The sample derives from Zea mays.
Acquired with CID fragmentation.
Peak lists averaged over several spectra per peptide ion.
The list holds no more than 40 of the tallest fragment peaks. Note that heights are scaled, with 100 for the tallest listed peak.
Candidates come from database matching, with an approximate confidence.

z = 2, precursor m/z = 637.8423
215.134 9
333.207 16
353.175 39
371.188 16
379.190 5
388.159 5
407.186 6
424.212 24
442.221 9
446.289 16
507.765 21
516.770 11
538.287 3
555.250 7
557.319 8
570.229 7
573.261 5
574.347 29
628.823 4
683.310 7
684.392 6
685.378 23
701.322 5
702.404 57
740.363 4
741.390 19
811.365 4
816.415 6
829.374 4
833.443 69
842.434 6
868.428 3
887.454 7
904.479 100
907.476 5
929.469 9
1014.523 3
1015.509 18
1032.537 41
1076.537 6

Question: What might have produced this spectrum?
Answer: ELQAMQQLSVK, very high

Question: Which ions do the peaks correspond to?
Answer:
215.134 a2
333.207 y3
353.175 b3-H2O
371.188 b3
388.159 int(MQQ)
424.212 b4-H2O
442.221 b4
446.289 y4
507.765 y9-H2O++
516.770 y9++
555.250 b5-H2O
557.319 y5-NH3
573.261 b5
574.347 y5
628.823 precursor-H2O++
683.310 b6-H2O
684.392 y6-H2O
685.378 y6-NH3
701.322 b6
702.404 y6
811.365 b7-H2O
816.415 y7-NH3
829.374 b7
833.443 y7
887.454 y8-NH3
904.479 y8
1014.523 y9-H2O
1015.509 y9-NH3
1032.537 y9

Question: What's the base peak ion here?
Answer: At m/z 904.479: y8, corresponding to the last 8 residues (AMQQLSVK), charge 1+.

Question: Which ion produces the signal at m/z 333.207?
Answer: m/z 333.207 is due to y3, that is, the last 3 residues (SVK), charge 1+.

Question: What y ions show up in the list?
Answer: y3, y4, y5, y6, y7, y8 and y9.

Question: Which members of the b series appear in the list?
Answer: b3, b4, b5, b6 and b7.